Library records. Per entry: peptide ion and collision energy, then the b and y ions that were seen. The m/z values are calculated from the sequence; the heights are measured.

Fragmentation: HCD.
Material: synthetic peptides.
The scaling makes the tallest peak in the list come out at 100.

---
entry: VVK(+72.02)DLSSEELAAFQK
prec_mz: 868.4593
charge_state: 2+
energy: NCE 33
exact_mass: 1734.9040
mz_array: [1109.547, 1337.658, 1022.515, 493.277, 422.240, 1222.631, 564.314, 399.260, 514.287, 147.113, 1537.774, 806.441, 677.398, 199.144, 935.483, 275.171, 627.371, 769.391, 714.403, 731.377]
intensity_array: [100, 74, 53, 52, 51, 48, 44, 36, 31, 28, 27, 25, 24, 20, 20, 19, 8, 3, 2, 2]
ion: ["y_10", "y_12", "y_9", "y_4", "y_3", "y_11", "y_5", "b_3", "b_4", "y_1", "y_13", "y_7", "y_6", "b_2", "y_8", "y_2", "b_5", "y_13^2", "b_6", "b_13^2"]

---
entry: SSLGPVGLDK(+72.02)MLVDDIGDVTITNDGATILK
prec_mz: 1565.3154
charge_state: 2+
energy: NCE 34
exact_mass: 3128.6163
mz_array: [602.387, 932.505, 1417.753, 1146.636, 831.457, 1530.837, 1760.891, 1859.960, 1245.705, 1045.589, 717.414, 474.329, 260.197, 541.298, 711.404, 373.281, 1645.864, 1973.044]
intensity_array: [100, 91, 59, 47, 34, 30, 28, 27, 26, 23, 22, 21, 19, 18, 15, 15, 13, 12]
ion: ["y_6", "y_9", "y_14", "y_11", "y_8", "y_15", "y_17", "y_18", "y_12", "y_10", "y_7", "y_4", "y_2", "b_6", "b_8", "y_3", "y_16", "y_19"]

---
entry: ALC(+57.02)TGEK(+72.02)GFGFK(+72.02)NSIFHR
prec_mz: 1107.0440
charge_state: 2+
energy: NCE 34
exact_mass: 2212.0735
mz_array: [1381.701, 175.119, 1177.611, 459.246, 1581.817, 773.405, 973.521, 1324.680, 312.178, 185.128, 659.362, 1767.881, 1120.590, 572.330, 1710.860, 791.412]
intensity_array: [100, 85, 71, 39, 35, 34, 32, 29, 25, 22, 21, 18, 18, 11, 11, 7]
ion: ["y_11", "y_1", "y_9", "y_3", "y_12", "y_6", "y_7", "y_10", "y_2", "b_2", "y_5", "y_14", "y_8", "y_4", "y_13", "y_12^2"]